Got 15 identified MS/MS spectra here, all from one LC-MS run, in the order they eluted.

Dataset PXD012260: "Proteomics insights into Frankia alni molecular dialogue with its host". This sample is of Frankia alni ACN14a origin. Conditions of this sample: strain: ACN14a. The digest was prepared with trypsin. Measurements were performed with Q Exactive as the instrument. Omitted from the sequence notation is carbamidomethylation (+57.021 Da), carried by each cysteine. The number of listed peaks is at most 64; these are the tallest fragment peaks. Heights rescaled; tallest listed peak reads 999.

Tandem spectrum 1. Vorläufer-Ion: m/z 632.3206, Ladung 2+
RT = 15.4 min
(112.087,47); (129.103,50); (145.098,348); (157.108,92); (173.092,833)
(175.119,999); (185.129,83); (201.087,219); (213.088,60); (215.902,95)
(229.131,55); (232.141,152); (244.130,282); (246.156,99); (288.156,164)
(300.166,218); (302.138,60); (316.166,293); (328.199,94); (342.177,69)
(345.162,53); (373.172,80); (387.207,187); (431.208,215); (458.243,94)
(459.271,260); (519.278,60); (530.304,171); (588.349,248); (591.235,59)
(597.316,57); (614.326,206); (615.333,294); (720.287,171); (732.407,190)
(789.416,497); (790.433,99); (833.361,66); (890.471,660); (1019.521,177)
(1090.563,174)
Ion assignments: y(1) 175.12; y(2) 232.14; y(5) 459.27; y(6) 530.30; y(8) 732.41; y(9) 789.42; y(10) 890.47; y(11) 1019.52; y(12) 1090.56; b(2) 173.09; b(3) 244.13; b(4) 373.17; y(1)-H2O 157.11; y(7)-NH3 614.33; a(2) 145.10; internal AE 201.09; immonium R-NH3 112.09; y(7)-NH3+i 615.33
Interpretation: TAAETGTTAGAVGR selected as M+1
Match confidence: 99%
Mods: none
Matched intensity: 68%
Backbone bonds with an ion: 9 of 13
From protein: Conserved hypothetical membrane protein (FRAAL4308, Q0RHS3)

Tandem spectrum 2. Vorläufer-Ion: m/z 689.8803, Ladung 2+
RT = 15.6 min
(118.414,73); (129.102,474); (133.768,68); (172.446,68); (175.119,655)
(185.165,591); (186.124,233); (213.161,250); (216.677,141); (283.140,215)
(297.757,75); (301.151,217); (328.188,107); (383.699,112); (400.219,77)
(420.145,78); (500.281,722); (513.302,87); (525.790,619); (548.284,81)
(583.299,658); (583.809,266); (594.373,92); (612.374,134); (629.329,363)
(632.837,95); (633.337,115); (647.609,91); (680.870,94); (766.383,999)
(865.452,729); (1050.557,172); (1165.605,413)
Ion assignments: y(1) 175.12; y(4) 500.28; y(5) 629.33; y(6) 766.38; y(6)²⁺ 383.70; y(7) 865.45; y(9) 1050.56; y(9)²⁺ 525.79; y(10) 1165.61; y(10)²⁺ 583.30; y(11)²⁺ 632.84; b(2) 213.16; b(3) 328.19; b(5) 513.30; b(6) 612.37; a(2) 185.17; prec-NH3²⁺ 680.87; internal GK 186.12; internal DGK 301.15; internal VDGK 400.22; y(11)²⁺+i 633.34
Interpretation: IVDGKVHEPVER selected as M+1
Match confidence: 99%
Mods: none
Matched intensity: 81%
Backbone bonds with an ion: 8 of 11
From protein: Large ribosomal subunit assembly factor BipA (typA, Q0RCR8)

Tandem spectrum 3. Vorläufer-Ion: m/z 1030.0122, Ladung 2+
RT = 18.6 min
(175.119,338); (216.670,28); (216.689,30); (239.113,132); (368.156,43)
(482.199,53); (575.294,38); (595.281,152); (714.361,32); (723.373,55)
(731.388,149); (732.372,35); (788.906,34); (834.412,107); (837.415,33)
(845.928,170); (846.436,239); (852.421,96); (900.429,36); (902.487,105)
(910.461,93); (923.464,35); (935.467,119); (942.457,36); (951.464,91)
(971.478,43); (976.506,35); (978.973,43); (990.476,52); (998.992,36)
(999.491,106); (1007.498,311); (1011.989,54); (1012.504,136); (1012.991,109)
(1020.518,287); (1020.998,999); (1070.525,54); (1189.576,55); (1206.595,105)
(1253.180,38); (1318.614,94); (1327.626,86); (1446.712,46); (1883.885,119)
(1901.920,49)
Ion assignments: y(1) 175.12; y(6) 731.39; y(11) 1206.60; y(13)²⁺ 732.37; y(14)²⁺ 788.91; y(15)²⁺ 845.93; y(16)²⁺ 910.46; y(17)²⁺ 978.97; b(2) 239.11; b(3) 368.16; b(4) 482.20; b(5) 595.28; b(6) 723.37; b(7) 852.42; b(8) 923.46; b(9) 1070.53; b(12) 1327.63; b(17) 1883.89; b(17)²⁺ 942.46; y(6)-NH3 714.36; y(8)-NH3 900.43; y(11)-NH3 1189.58; y(12)-NH3 1318.61; y(13)-NH3 1446.71; y(15)-NH3²⁺ 837.42; b(7)-H2O 834.41; prec-NH3²⁺ 1021.00; y(15)²⁺+i 846.44
Interpretation: THENLKEAFAGESQANRR selected as M+1
Match confidence: 99%
Mods: none
Matched intensity: 68%
Backbone bonds with an ion: 11 of 17
From protein: Rubrerythrin (Rr) (FRAAL5116, Q0RFI7)

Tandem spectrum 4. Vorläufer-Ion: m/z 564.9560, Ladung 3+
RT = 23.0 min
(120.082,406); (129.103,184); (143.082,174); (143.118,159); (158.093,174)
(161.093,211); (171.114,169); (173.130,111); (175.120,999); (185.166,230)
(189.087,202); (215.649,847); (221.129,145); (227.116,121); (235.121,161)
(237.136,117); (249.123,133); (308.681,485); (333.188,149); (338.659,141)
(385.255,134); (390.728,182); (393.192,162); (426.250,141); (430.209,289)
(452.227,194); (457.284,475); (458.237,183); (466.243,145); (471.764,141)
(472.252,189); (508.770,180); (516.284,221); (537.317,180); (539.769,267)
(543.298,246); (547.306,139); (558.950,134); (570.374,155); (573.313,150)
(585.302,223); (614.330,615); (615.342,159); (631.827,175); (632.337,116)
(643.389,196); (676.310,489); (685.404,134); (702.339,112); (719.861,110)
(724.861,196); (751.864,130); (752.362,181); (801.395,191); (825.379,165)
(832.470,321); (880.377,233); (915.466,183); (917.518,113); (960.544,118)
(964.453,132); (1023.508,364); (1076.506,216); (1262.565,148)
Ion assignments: y(1) 175.12; y(3)²⁺ 215.65; y(5)²⁺ 308.68; y(9)²⁺ 539.77; y(11)²⁺ 631.83; y(13)²⁺ 724.86; b(3)²⁺ 158.09; b(4) 430.21; b(6) 614.33; b(10) 1076.51; b(12) 1262.57; y(7)-NH3 801.40; y(8)-NH3 964.45; b(2)-NH3 227.12; prec-NH3³⁺ 558.95
Interpretation: SRADLAPYSDADVRR selected as M+1
Match confidence: 99%
Mods: none
Matched intensity: 35%
Backbone bonds with an ion: 7 of 14
From protein: Acyl-CoA dehydrogenase (FRAAL4883, Q0RG65)

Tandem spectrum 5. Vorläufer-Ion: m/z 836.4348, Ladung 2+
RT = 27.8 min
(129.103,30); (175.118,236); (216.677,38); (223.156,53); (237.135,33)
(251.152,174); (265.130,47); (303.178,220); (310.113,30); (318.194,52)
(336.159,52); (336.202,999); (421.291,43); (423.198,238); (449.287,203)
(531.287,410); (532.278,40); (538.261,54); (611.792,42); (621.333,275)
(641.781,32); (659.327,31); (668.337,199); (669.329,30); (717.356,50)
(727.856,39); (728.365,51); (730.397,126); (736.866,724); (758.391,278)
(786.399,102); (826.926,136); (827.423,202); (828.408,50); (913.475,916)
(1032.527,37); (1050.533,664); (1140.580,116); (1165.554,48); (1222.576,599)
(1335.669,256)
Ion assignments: y(1) 175.12; y(3) 303.18; y(5) 531.29; y(7) 717.36; y(9) 913.48; y(10) 1050.53; y(11) 1165.55; y(12) 1222.58; y(12)²⁺ 611.79; y(13) 1335.67; y(13)²⁺ 668.34; y(14)²⁺ 736.87; y(15)²⁺ 786.40; b(3) 336.20; b(4) 449.29; b(6) 621.33; b(7) 758.39; b(11) 1140.58; y(10)-H2O 1032.53; y(13)-H2O²⁺ 659.33; y(14)-H2O²⁺ 727.86; b(3)-H2O 318.19; a(4) 421.29; a(7) 730.40; prec-H2O²⁺ 826.93; prec-NH3²⁺ 827.42; internal HL-CO 223.16; internal VH 237.14; internal HL 251.15; internal GDH 310.11; internal HLGD 423.20
Interpretation: VVHLGDHPVADVEGAR selected as M+1
Match confidence: 99%
Mods: none
Matched intensity: 95%
Backbone bonds with an ion: 11 of 15
From protein: Uncharacterized protein (FRAAL1240, Q0RRB9)

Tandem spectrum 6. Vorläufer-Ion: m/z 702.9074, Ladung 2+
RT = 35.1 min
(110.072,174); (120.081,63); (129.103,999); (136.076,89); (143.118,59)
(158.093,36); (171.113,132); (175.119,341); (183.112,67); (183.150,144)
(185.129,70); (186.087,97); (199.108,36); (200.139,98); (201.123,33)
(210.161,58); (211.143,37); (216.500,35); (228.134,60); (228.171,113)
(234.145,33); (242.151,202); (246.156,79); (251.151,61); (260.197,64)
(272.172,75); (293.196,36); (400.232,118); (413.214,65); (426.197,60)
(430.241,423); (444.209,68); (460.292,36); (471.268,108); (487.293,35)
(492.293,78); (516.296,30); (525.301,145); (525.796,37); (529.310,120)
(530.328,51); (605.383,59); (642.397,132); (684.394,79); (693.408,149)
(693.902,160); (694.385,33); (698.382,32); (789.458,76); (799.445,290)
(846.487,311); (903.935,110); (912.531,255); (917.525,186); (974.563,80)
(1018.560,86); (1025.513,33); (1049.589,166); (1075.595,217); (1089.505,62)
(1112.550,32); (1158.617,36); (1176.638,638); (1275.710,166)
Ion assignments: y(1) 175.12; y(4) 430.24; y(5) 529.31; y(6) 642.40; y(7) 789.46; y(8) 846.49; y(9) 917.53; y(10) 1018.56; y(11) 1075.60; y(12) 1176.64; y(13) 1275.71; b(2) 228.17; b(5) 487.29; b(10) 974.56; y(1)-NH3 158.09; y(4)-NH3 413.21; y(12)-H2O 1158.62; b(2)-H2O 210.16; b(2)-NH3 211.14; prec-H2O²⁺ 693.41; prec-NH3²⁺ 693.90; internal PT-CO 171.11; internal VT-H2O 183.11; internal PT 199.11; internal VT 201.12; immonium F 120.08
Interpretation: KVTGTAGFLVPTGR selected as M+1
Match confidence: 99%
Mods: none
Matched intensity: 47%
Backbone bonds with an ion: 11 of 13
From protein: DNA hydrolase (FRAAL0511, Q0RTB5)

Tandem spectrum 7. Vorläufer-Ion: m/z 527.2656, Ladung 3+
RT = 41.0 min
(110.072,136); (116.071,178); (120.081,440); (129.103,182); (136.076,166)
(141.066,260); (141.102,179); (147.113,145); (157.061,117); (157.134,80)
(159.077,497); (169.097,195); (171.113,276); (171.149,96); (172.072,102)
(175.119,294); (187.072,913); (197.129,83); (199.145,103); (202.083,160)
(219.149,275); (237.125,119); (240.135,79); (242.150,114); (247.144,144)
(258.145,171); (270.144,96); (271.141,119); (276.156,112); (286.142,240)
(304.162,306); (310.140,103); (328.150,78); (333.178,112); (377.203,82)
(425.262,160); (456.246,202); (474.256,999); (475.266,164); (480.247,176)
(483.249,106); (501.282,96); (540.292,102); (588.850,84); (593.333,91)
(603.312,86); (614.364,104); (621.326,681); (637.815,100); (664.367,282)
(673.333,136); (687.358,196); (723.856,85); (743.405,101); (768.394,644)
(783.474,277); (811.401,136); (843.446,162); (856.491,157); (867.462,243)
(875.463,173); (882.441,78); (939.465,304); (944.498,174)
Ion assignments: y(1) 175.12; y(3) 425.26; y(4) 540.29; y(5) 687.36; y(7) 843.45; y(8) 944.50; b(2) 202.08; a(3) 271.14; immonium H 110.07; immonium F 120.08; immonium Y 136.08
Interpretation: SNPATYTGVFDHIR selected as M+2
Match confidence: 90%
Mods: none
Matched intensity: 16%
Backbone bonds with an ion: 7 of 13
From protein: UvrABC system protein A (uvrA, Q0RGZ8)

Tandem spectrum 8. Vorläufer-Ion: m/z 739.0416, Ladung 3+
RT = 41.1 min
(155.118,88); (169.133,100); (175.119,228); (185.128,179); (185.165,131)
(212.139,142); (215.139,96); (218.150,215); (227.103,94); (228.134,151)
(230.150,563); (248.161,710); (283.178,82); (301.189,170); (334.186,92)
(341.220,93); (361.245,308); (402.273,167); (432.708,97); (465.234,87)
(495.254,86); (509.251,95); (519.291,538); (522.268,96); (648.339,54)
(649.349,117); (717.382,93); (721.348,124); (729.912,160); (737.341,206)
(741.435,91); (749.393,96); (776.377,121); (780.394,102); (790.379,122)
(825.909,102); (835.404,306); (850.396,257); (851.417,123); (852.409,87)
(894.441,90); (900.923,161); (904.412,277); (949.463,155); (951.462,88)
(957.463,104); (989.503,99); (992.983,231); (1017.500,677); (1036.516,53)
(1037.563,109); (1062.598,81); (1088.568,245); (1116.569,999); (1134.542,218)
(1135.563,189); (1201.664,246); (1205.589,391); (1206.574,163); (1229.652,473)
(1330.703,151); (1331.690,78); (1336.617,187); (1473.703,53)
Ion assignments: y(2) 218.15; y(4) 402.27; y(6) 648.34; y(8) 850.40; y(9) 949.46; y(11) 1134.54; y(12) 1205.59; y(13) 1336.62; y(14) 1473.70; y(14)²⁺ 737.34; y(16)²⁺ 835.40; y(17)²⁺ 900.92; y(18)²⁺ 957.46; y(19)²⁺ 992.98; b(2) 230.15; b(3) 301.19; b(7) 741.44; b(2)-H2O 212.14; b(3)-H2O 283.18; b(14)-H2O²⁺ 717.38; internal PVH 334.19
Interpretation: TKAIMPVHMAGQVSDMDALAK selected as M+1
Match confidence: 99%
Mods: none
Matched intensity: 32%
Backbone bonds with an ion: 13 of 20
From protein: 3-amino-5-hydroxybenzoic acid synthase (gdnA, Q0RS85)

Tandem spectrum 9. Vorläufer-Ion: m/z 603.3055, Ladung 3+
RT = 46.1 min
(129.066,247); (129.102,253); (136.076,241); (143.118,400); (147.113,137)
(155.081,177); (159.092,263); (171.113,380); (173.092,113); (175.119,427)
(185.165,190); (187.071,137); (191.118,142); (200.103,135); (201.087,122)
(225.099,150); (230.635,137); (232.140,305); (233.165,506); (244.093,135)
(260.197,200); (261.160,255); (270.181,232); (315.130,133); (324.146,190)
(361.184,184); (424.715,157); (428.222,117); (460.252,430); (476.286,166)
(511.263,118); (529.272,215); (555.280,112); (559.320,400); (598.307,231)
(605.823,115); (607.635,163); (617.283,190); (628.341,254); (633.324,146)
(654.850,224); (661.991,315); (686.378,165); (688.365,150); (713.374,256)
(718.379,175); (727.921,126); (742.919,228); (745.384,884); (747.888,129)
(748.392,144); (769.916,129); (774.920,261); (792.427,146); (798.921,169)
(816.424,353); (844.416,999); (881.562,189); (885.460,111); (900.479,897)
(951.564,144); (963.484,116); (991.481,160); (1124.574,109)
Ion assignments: y(1) 175.12; y(2) 232.14; y(3) 361.18; y(4) 460.25; y(5) 559.32; y(6) 688.37; y(7) 745.38; y(8) 816.42; y(9) 963.48; b(4) 428.22; b(5) 529.27; b(6) 628.34; b(8) 844.42; b(9) 991.48; b(5)-H2O 511.26
Interpretation: RDGVTVTDFAGEVVEGR selected as M+1
Match confidence: 99%
Mods: none
Matched intensity: 34%
Backbone bonds with an ion: 12 of 16
From protein: Glutamine--fructose-6-phosphate aminotransferase [isomerizing] (glmS, Q0RRN6)

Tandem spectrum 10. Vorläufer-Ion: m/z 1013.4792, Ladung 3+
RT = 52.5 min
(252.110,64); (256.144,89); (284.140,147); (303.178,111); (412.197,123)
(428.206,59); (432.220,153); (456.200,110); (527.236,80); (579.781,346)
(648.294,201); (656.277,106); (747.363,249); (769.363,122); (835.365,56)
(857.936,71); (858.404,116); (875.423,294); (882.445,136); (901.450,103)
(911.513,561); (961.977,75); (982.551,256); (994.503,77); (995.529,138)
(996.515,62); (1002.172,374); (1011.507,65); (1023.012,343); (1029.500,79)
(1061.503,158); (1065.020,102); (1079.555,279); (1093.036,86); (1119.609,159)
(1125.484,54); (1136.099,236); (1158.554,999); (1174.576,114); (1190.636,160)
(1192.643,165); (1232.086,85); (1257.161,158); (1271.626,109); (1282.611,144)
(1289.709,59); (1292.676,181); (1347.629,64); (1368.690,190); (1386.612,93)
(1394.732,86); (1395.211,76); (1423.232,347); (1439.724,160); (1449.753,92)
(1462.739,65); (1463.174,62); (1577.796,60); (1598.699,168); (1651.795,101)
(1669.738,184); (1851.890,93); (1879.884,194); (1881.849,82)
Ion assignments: y(2) 303.18; y(3) 432.22; y(5) 648.29; y(6) 747.36; y(7) 875.42; y(8) 1061.50; y(9) 1158.55; y(9)²⁺ 579.78; y(10) 1271.63; y(11) 1368.69; y(12) 1439.72; y(14) 1651.80; y(16)²⁺ 961.98; y(17)²⁺ 1011.51; y(18)²⁺ 1093.04; y(19)²⁺ 1174.58; y(20)²⁺ 1232.09; y(21)²⁺ 1282.61; b(12) 1386.61; b(14) 1598.70; b(15) 1669.74; b(15)²⁺ 835.37; b(17) 1879.88; y(7)-NH3 858.40; y(13)-NH3²⁺ 769.36; internal PW-CO 256.14; internal PW 284.14; internal PWQ 412.20
Interpretation: LGSSETDYYVRDPDAPLPWQVTDEQR selected as M+1
Match confidence: 99%
Mods: none
Matched intensity: 49%
Backbone bonds with an ion: 17 of 25
From protein: NADH-quinone oxidoreductase subunit I (nuoI, Q0RRW0)

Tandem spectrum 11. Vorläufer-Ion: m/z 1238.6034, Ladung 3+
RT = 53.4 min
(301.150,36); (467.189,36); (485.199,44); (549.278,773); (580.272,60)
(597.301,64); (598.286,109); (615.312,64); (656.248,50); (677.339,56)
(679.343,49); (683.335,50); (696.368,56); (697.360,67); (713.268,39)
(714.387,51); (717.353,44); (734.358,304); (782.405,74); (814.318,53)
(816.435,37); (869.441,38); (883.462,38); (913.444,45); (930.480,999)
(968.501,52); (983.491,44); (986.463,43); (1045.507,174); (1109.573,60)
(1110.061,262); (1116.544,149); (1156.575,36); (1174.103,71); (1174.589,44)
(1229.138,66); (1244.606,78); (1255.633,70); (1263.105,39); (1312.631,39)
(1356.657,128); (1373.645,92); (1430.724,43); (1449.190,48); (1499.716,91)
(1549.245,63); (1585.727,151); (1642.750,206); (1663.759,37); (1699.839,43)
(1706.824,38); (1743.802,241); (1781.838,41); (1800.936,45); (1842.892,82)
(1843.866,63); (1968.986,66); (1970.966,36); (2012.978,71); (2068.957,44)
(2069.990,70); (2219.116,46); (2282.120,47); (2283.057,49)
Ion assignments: y(5) 549.28; y(6) 677.34; y(7) 734.36; y(9) 930.48; y(10) 1045.51; y(11) 1116.54; y(12) 1244.61; y(13) 1373.65; y(15) 1585.73; y(16) 1642.75; y(17) 1743.80; y(20) 2012.98; y(25)²⁺ 1263.11; y(26)²⁺ 1312.63; y(28)²⁺ 1449.19; y(29)²⁺ 1499.72; y(30)²⁺ 1549.25; b(4) 301.15; b(7) 615.31; b(8) 714.39; b(14) 1430.72; b(17) 1699.84; b(20) 1968.99; y(9)-NH3 913.44; b(6)-NH3 485.20; b(7)-H2O 597.30; b(7)-NH3 598.29; b(8)-H2O 696.37; b(8)-NH3 697.36; b(10)-H2O 983.49; internal PDEQAD 656.25
Interpretation: GTAASNLVTWSVKDGPDGLVTGPDEQADPVGQPGYGR selected as M+2
Match confidence: 99%
Mods: none
Matched intensity: 69%
Backbone bonds with an ion: 19 of 36
From protein: Branched-chain amino acid aminotransferase (FRAAL4661, Q0RGT3)

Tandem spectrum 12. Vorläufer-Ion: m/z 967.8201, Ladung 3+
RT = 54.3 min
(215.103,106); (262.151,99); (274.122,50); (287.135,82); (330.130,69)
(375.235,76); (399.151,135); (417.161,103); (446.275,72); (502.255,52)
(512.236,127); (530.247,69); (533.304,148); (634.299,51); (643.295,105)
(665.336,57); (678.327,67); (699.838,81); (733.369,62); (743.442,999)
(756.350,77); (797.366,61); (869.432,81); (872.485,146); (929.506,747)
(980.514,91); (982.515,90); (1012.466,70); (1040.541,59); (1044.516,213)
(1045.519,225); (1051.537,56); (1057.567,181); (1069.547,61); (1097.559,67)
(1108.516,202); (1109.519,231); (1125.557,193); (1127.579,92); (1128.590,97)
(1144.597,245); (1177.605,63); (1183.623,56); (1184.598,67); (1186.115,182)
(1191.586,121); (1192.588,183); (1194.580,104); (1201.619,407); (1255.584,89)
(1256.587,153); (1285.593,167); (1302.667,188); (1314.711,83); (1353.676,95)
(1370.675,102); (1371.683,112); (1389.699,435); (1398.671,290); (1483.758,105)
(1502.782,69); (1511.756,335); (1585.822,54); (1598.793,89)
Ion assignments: y(2) 262.15; y(3) 375.24; y(4) 446.28; y(5) 533.30; y(7) 743.44; y(8) 872.49; y(9) 929.51; y(10) 1057.57; y(11) 1144.60; y(12) 1201.62; y(13) 1302.67; y(14) 1389.70; y(15) 1502.78; y(22)²⁺ 1186.12; b(2) 215.10; b(3) 330.13; b(4) 417.16; b(5) 530.25; b(9) 1012.47; b(10) 1125.56; b(11) 1285.59; b(11)²⁺ 643.30; b(12) 1398.67; b(12)²⁺ 699.84; b(13) 1511.76; b(14) 1598.79; y(10)-NH3 1040.54; y(11)-NH3 1127.58; y(14)-H2O 1371.68; y(22)-NH3²⁺ 1177.61; b(4)-H2O 399.15; b(5)-H2O 512.24; a(5) 502.26; a(10) 1097.56; a(12) 1370.68; a(13) 1483.76; internal IC 274.12; internal PDRNIC 756.35; y(11)-NH3+i 1128.59
Interpretation: DVDSLPDRNICLISTGSQGEPLSALSR selected as M+1
Match confidence: 99%
Mods: only the fixed ones
Matched intensity: 72%
Backbone bonds with an ion: 20 of 26
From protein: Ribonuclease J (rnj, Q0RDU7)

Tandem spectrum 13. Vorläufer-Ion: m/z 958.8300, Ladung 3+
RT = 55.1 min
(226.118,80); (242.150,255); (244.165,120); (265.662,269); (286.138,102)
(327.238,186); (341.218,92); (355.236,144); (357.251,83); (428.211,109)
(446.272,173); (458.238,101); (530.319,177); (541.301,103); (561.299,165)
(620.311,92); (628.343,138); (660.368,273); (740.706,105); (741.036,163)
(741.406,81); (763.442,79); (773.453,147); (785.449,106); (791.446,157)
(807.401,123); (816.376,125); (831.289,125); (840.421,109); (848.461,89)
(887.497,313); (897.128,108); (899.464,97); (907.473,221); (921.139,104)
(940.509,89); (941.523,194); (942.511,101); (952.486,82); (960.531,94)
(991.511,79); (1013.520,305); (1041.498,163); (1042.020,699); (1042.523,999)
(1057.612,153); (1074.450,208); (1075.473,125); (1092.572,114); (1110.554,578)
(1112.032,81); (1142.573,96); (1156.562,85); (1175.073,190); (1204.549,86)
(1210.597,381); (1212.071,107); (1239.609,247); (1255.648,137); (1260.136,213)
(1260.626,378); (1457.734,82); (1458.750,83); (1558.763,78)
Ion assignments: y(5) 530.32; y(5)²⁺ 265.66; y(10) 991.51; y(11) 1092.57; y(18)²⁺ 907.47; y(20)²⁺ 1013.52; y(21)²⁺ 1042.02; y(22)²⁺ 1110.55; y(23)²⁺ 1175.07; y(24)²⁺ 1210.60; y(25)²⁺ 1260.14; y(27)³⁺ 897.13; b(3) 242.15; b(4) 355.24; b(8) 791.45; b(9) 848.46; b(11)-H2O 1042.52; a(4) 327.24; prec-H2O³⁺ 952.49; internal DAV 286.14; internal AGIV 341.22
Interpretation: LAGIVAEHGPDAVAVFYATGAAFDAAGRR selected as M+1
Match confidence: 90%
Mods: none
Matched intensity: 49%
Backbone bonds with an ion: 12 of 28
From protein: Dehydrogenase (FRAAL0440, Q0RTI3)

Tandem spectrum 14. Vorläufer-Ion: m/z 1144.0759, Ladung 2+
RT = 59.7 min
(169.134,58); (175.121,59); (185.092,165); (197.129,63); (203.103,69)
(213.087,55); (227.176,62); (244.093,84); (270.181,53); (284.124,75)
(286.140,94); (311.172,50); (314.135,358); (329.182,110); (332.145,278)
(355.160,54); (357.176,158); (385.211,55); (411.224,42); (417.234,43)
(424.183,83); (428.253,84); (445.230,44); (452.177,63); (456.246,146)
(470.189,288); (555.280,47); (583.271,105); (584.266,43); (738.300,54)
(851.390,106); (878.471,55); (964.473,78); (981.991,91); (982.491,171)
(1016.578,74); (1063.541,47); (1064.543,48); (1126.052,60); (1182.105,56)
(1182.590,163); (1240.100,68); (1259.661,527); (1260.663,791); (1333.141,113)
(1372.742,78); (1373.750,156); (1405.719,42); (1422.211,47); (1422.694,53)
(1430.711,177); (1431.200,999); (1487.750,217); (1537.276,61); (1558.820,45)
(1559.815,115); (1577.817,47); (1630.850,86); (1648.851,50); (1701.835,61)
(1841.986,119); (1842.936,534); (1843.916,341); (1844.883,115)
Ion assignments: y(1) 175.12; y(7) 738.30; y(8) 851.39; y(9) 964.47; y(10) 1063.54; y(12) 1259.66; y(13) 1372.74; y(15) 1558.82; b(2) 203.10; b(3) 332.15; b(4) 445.23; b(2)-H2O 185.09; b(3)-H2O 314.14; a(4) 417.23; internal PDA 284.12; internal PDAA 355.16; internal PDAAD 470.19; internal PDAADI 583.27; y(10)+i 1064.54; y(12)+i 1260.66; y(13)+i 1373.75; y(15)+i 1559.82
Interpretation: TTEIPDAADIPVVILCGGMGTR selected as M+1
Match confidence: 99%
Mods: only the fixed ones
Matched intensity: 41%
Backbone bonds with an ion: 11 of 21
From protein: Glucose-1-phosphate cytidylyltransferase (CDP-glucose pyrophosphorylase) (FRAAL6241, Q0RCG1)

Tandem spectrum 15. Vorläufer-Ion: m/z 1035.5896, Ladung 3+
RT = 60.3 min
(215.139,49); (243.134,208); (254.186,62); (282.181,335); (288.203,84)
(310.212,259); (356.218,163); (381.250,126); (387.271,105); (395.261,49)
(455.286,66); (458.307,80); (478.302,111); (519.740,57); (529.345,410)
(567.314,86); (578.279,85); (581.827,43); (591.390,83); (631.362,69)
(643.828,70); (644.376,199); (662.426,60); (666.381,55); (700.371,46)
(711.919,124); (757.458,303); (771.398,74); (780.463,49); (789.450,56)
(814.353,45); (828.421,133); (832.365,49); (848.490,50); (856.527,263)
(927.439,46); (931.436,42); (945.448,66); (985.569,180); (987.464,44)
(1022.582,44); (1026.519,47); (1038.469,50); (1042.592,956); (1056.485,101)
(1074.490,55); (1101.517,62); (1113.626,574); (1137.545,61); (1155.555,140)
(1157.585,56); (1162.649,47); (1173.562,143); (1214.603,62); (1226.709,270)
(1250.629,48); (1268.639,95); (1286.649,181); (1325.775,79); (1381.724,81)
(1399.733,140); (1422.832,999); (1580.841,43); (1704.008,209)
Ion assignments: y(2) 288.20; y(3) 387.27; y(4) 458.31; y(5) 529.35; y(6) 644.38; y(7) 757.46; y(8) 856.53; y(9) 985.57; y(10) 1042.59; y(11) 1113.63; y(12) 1226.71; y(13) 1325.78; y(14) 1422.83; y(14)²⁺ 711.92; y(17) 1704.01; b(2) 243.13; b(3) 356.22; b(4) 455.29; b(10) 987.46; b(11) 1074.49; b(12) 1173.56; b(13) 1286.65; b(14) 1399.73; b(11)-H2O 1056.49; b(12)-H2O 1155.56; b(13)-H2O 1268.64; b(14)-H2O 1381.72; a(2) 215.14; internal LPA 282.18; internal LPV 310.21; internal ALPV 381.25; internal PALPV 478.30; internal PVLAGE 567.31; internal PALPVL 591.39
Interpretation: IELVGDDGSTSVLLPALPVLAGEVIDAAVLR selected as M+2
Match confidence: 99%
Mods: none
Matched intensity: 81%
Backbone bonds with an ion: 21 of 30
From protein: Isocitrate dehydrogenase [NADP] (icd, Q0RKL6)